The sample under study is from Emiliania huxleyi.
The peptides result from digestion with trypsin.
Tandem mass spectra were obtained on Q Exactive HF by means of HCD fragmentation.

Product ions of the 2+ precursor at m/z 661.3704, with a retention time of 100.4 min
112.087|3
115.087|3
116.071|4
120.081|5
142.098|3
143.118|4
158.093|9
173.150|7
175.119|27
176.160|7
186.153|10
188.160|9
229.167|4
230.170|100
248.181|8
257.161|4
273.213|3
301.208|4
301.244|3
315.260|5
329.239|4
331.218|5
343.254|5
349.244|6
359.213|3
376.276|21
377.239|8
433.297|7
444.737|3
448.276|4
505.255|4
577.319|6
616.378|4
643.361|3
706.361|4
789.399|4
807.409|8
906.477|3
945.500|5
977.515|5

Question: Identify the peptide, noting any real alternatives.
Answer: [TMT6plex]-FAEETVAAVR
How sure: very high

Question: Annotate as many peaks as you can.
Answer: 112.087 imm R-NH3 | 120.081 imm F | 158.093 y1-NH3 | 175.119 y1 | 230.170 tag ion | 257.161 y2-NH3 | 349.244 a1 | 377.239 b1 | 448.276 b2 | 577.319 b3 | 616.378 y6 | 706.361 b4 | 789.399 b5-H2O | 807.409 b5 | 906.477 b6 | 945.500 y9 | 977.515 b7

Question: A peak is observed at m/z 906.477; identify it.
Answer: The peak at m/z 906.477 comes from b6, that is, the first 6 residues (FAEETV), charge 1+.